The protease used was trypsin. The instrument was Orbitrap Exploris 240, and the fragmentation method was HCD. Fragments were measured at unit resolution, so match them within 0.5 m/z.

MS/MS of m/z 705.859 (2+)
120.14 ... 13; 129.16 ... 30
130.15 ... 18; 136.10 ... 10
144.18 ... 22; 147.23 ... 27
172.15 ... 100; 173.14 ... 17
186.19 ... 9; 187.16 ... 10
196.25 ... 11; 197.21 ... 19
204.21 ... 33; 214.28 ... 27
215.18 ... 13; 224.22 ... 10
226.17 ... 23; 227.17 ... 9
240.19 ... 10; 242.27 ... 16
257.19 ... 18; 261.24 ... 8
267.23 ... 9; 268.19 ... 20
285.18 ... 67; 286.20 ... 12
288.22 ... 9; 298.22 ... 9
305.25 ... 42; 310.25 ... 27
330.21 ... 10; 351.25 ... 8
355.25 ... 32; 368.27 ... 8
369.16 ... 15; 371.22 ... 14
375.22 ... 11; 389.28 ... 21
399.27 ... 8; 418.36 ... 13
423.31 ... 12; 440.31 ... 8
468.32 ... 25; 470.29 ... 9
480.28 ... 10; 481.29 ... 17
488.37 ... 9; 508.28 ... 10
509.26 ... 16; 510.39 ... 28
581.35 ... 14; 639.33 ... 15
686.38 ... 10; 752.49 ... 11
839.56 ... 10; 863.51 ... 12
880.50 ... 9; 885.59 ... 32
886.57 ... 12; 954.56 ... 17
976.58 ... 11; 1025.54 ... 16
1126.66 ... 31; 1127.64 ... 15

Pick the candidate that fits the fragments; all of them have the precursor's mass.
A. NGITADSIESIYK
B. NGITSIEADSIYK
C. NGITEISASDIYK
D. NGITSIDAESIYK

A, peptide NGITADSIESIYK.

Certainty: 99%
Peaks accounted for: 172.15: b(2) | 285.18: b(3) | 1126.66: y(10) | 129.16: y(1)-H2O | 510.39: y(4) | 147.23: y(1) | 310.25: y(2) | 144.18: a(2) | 268.19: b(3)-NH3 | 257.19: a(3) | 954.56: y(8) | 1025.54: y(9) | 1127.64: y(10) 13C | 369.16: b(4)-NH3 | 639.33: y(5) | 423.31: y(3) | 752.49: y(6) | 839.56: y(7) | 136.10: immonium Y | 267.23: b(3)-H2O | 440.31: b(5)-NH3 | 368.27: b(4)-H2O